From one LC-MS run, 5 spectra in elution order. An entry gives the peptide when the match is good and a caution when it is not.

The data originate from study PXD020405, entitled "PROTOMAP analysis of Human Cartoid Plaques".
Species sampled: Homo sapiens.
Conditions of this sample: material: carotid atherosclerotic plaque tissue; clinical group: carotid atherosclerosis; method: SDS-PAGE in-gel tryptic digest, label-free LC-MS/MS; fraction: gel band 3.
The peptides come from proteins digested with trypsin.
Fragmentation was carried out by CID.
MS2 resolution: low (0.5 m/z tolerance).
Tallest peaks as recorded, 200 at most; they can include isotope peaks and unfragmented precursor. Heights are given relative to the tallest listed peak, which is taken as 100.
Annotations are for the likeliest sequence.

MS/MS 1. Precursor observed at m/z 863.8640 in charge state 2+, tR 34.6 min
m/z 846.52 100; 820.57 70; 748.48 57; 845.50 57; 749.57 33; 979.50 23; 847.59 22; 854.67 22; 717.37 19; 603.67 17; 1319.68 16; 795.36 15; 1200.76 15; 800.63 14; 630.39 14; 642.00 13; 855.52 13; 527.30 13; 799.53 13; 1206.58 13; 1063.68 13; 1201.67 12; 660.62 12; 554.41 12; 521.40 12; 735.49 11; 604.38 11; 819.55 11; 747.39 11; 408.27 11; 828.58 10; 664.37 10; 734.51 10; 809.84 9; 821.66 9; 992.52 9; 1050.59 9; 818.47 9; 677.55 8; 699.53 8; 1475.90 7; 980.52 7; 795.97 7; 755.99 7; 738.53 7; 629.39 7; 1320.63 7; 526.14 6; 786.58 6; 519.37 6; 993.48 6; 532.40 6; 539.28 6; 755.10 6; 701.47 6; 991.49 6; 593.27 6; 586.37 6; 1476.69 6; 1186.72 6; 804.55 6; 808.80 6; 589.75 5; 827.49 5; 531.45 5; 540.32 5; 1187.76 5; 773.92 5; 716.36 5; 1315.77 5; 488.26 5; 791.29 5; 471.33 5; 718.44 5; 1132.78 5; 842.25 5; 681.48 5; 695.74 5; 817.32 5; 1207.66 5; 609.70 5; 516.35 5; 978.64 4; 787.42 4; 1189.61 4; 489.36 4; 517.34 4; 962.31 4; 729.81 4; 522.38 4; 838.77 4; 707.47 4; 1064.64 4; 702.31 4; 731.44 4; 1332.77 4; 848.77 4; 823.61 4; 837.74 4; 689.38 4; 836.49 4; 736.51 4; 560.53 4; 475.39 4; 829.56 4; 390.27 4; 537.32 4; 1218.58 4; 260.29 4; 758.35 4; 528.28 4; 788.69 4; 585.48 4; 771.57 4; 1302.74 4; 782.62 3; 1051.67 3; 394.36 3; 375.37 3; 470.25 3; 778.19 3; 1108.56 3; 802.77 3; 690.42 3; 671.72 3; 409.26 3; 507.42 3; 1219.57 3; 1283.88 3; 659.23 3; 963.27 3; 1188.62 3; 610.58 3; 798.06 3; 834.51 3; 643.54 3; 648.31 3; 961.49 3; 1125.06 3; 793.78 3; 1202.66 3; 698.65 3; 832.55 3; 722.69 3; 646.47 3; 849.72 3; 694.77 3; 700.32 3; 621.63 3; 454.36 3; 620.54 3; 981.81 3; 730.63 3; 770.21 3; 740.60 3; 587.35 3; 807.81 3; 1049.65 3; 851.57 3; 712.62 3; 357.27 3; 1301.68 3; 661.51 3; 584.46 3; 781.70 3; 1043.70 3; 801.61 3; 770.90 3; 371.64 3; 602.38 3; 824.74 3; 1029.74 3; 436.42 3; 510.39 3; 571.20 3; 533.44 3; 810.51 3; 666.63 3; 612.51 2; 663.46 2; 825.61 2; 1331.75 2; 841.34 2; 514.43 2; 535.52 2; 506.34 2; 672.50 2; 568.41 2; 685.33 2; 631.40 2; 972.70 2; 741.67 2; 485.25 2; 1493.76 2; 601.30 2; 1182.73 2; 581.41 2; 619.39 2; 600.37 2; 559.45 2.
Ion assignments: 408.27 y3, 521.40 y4, 620.54 y5, 677.55 y6, 748.48 y7, 992.52 y9, 1063.68 y10, 1200.76 y11, 1315.77 y12, 527.30 b4, 664.37 b5, 735.49 b6, 979.50 b8, 1050.59 b9, 554.41 b10(2+), 1206.58 b11, 1319.68 b12, 660.62 b12(2+), 1493.76 b13, 747.39 b13(2+), 390.27 y3-H2O, 845.50 y8-H2O, 1182.73 y11-H2O, 717.37 b6-H2O, 961.49 b8-H2O, 1301.68 b12-H2O, 846.52 y8-NH3 or b7-H2O, 409.26 y3 13C, 522.38 y4 13C, 528.28 b4 13C, 736.51 b6 13C, 749.57 y7 13C, 980.52 b8 13C, 993.48 y9 13C, 1051.67 b9 13C, 1064.64 y10 13C, 1201.67 y11 13C, 1207.66 b11 13C, 1320.63 b12 13C
What it could be: {"HNC(+57.02)DHAEDAGVIC(+71.04)SK": "90%"}
Protein match: Scavenger receptor cysteine-rich type 1 protein M130 (CD163, Q86VB7)
Location: 246-260
Residues the ladder does not order: H1-C3, E7-D8, S14-K15

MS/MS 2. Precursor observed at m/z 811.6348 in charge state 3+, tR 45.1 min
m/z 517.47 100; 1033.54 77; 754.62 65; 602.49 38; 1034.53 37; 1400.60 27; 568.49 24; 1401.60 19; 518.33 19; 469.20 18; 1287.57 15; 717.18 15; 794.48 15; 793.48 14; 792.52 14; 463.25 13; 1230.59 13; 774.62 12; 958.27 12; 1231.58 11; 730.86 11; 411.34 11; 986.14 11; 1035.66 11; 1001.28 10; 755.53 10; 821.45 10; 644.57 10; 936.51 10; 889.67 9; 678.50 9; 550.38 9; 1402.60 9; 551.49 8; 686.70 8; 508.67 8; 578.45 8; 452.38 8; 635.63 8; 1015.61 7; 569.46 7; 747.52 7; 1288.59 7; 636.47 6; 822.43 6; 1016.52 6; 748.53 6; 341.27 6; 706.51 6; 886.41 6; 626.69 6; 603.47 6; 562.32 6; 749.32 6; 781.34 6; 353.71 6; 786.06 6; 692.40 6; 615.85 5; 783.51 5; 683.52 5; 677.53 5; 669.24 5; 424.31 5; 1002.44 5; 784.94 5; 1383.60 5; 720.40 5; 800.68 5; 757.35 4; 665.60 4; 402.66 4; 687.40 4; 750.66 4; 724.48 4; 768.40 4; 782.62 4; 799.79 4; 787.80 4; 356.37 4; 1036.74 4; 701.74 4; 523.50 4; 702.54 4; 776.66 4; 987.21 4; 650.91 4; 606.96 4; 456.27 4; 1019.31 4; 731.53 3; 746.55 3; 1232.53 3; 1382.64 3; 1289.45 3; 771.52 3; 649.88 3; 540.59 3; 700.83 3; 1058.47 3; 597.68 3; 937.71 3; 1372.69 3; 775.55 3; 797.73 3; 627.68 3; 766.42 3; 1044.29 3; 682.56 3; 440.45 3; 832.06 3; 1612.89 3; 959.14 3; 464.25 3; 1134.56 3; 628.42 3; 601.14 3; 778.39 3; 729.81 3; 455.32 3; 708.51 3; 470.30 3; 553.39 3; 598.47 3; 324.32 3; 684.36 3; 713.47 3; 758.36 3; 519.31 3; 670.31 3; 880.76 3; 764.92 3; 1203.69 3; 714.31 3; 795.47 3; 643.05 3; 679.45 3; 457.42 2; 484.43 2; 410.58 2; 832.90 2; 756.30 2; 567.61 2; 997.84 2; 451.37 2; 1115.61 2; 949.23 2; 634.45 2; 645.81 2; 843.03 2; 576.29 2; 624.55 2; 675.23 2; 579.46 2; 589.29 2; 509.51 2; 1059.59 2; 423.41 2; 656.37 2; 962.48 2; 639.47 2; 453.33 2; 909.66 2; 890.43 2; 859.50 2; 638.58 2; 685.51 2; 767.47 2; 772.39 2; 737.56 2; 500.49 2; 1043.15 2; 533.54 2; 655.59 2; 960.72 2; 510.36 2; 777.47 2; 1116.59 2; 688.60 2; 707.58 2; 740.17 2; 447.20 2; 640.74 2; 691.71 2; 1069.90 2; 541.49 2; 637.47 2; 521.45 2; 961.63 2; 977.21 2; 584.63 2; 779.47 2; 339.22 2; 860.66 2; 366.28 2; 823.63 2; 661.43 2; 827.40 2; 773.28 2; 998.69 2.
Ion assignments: 463.25 y3, 578.45 y4, 706.51 y5, 821.45 y6, 411.34 y6(2+), 936.51 y7, 1033.54 y8, 517.47 y8(2+), 1203.69 y10, 602.49 y10(2+), 717.18 y12(2+), 774.62 y13(2+), 889.67 y15(2+), 958.27 y16(2+), 730.86 y18(3+), 754.62 y19(3+), 656.37 b6, 886.41 b8, 1001.28 b9, 1230.59 b11, 1287.57 b12, 644.57 b12(2+), 1400.60 b13, 986.14 b18(2+), 464.25 y3 13C, 579.46 y4 13C, 707.58 y5 13C, 822.43 y6 13C, 1002.44 b9 13C, 1034.53 y8 13C, 1231.58 b11 13C, 1288.59 b12 13C, 1401.60 b13 13C
What it could be: {"GDAC(+57.02)DHDDDNDGIPDDKDNC(+57.02)R(+14.02)": "55%", "GDAC(+57.02)DHDDDNDGIPDDKD(+14.02)NC(+57.02)R": "25%"}
Too few site-determining ions to place the modification firmly.

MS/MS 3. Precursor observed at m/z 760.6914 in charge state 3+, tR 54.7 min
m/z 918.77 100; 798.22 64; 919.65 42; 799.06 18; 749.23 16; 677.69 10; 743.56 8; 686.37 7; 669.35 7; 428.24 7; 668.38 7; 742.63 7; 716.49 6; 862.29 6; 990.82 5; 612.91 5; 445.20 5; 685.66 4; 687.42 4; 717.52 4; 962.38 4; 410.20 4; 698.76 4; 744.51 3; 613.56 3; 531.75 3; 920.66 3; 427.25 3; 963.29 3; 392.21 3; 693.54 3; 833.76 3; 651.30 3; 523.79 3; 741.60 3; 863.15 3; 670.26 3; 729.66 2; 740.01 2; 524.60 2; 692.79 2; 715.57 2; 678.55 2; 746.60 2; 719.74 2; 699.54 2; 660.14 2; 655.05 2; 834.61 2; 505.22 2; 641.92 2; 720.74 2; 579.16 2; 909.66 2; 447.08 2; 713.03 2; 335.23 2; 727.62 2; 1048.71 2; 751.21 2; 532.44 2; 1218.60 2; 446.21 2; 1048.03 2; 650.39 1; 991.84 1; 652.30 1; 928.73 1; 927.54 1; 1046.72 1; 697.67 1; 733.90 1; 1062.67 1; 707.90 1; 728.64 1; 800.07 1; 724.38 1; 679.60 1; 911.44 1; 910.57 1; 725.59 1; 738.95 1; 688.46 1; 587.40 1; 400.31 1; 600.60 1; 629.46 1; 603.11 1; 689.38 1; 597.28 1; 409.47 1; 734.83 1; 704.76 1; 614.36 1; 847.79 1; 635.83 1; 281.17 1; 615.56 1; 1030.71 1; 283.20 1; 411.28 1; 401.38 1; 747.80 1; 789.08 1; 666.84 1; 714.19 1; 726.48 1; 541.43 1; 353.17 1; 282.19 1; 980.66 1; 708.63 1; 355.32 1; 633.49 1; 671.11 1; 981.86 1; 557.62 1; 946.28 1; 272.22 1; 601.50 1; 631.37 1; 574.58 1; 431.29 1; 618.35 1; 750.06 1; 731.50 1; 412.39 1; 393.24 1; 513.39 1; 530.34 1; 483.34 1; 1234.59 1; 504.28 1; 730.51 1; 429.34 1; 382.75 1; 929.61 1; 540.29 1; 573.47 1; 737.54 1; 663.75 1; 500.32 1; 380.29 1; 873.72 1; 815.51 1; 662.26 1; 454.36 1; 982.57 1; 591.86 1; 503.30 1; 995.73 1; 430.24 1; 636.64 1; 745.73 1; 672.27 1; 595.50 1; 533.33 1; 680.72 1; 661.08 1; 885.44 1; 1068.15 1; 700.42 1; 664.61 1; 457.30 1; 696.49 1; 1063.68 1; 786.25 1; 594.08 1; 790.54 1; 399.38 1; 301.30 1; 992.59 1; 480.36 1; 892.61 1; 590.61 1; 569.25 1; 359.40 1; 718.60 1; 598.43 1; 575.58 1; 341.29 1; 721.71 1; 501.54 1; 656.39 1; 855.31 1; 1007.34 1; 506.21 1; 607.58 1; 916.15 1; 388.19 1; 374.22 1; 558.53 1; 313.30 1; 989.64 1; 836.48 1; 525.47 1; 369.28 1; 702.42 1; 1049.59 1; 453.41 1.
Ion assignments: 749.23 y17(2+), 798.22 y18(2+), 918.77 y21(2+), 445.20 b5, 686.37 b8, 743.56 b17(2+), 427.25 b5-H2O, 669.35 b8-NH3, 446.21 b5 13C, 670.26 b8-NH3 13C, 687.42 b8 13C
What it could be: {"GENGSP(+15.99)GAPGAP(+15.99)GHP(+15.99)GPP(+15.99)GPVGPAGK": "45%", "GENGSP(+15.99)GAP(+15.99)GAPGHP(+15.99)GPP(+15.99)GPVGPAGK": "10%"}
Too few site-determining ions to place the modification firmly.

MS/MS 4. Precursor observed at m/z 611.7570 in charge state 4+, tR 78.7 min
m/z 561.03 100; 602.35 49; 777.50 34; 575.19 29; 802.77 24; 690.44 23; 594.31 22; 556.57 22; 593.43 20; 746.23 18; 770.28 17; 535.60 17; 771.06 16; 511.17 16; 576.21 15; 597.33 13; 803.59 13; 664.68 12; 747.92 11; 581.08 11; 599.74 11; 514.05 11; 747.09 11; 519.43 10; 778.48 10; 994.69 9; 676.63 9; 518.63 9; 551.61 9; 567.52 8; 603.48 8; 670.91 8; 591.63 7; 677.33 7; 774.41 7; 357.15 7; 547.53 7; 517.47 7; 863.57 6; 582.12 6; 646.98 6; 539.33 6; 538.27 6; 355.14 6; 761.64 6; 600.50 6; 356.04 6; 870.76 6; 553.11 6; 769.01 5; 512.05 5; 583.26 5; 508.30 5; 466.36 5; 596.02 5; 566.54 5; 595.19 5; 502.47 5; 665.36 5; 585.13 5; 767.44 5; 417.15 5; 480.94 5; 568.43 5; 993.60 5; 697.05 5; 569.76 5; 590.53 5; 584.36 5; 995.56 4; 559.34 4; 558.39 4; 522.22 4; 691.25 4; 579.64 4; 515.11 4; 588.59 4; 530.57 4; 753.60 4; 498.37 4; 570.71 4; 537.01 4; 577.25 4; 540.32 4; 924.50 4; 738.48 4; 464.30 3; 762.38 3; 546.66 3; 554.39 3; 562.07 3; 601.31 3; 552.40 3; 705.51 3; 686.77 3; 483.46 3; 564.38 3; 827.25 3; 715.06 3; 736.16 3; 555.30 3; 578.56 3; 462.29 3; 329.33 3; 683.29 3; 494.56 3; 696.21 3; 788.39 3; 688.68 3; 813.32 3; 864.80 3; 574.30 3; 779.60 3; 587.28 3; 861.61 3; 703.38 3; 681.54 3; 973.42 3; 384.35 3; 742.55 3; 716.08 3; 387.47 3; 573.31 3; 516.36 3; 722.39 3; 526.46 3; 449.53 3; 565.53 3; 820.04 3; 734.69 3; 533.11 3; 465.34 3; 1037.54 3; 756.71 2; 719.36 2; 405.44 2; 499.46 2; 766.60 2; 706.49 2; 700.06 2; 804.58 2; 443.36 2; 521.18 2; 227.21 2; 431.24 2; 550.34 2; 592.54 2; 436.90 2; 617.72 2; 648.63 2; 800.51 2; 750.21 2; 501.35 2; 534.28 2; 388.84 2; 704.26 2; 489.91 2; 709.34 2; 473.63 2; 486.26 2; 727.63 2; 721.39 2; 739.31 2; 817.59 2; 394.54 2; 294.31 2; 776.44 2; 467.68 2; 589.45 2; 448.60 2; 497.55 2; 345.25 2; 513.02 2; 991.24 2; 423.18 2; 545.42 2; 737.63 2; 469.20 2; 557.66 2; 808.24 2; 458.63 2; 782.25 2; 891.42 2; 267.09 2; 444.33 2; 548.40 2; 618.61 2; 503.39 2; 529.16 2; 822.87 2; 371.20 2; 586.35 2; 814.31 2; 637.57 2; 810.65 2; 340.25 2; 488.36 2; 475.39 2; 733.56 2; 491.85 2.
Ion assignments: 690.44 y12(2+), 770.28 y13(2+), 514.05 y13(3+), 676.63 y17(3+), 417.15 b4
What it could be: {"FGPDC(+71.04)QSVC(+57.02)SC(+57.02)VHGVC(+57.02)NHGPR": "40%"}

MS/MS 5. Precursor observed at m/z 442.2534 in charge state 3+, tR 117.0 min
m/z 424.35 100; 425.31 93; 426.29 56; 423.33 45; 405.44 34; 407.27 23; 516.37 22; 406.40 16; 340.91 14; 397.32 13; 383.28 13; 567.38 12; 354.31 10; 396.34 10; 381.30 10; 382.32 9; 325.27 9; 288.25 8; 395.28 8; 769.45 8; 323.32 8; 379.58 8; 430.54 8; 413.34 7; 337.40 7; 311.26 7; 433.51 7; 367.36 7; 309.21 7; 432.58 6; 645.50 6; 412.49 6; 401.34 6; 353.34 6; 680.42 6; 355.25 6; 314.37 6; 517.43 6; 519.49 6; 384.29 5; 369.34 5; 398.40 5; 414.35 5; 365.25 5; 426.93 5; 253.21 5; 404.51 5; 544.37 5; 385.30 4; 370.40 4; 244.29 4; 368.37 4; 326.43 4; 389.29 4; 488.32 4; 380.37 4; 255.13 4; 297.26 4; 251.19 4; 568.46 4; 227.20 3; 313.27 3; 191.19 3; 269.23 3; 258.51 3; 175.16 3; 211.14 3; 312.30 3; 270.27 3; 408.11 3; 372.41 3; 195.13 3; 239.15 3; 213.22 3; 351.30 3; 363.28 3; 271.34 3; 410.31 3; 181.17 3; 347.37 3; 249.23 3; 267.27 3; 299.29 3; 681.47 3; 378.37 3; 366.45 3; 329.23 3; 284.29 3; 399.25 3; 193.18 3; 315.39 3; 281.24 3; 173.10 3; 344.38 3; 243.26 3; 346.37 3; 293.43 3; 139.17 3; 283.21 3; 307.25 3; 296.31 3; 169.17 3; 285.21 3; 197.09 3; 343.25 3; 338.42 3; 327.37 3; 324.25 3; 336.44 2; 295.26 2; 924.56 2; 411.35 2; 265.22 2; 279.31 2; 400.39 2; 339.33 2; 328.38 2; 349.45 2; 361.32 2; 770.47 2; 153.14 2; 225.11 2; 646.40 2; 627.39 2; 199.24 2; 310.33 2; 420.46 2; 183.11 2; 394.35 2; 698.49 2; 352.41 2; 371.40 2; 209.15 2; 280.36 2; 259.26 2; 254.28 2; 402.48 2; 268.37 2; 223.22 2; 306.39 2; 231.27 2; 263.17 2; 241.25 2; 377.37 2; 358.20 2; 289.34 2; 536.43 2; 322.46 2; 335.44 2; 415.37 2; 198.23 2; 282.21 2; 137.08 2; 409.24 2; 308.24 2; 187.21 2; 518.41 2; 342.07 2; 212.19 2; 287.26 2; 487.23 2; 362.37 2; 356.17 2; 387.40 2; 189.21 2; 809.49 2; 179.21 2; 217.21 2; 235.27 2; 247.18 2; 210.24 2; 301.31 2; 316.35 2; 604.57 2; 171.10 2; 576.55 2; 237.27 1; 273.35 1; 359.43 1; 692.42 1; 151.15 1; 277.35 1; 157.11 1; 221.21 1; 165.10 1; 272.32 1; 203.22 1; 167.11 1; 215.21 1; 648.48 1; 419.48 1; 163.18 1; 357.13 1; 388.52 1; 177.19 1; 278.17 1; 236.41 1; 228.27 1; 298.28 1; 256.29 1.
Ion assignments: -
What it could be: none found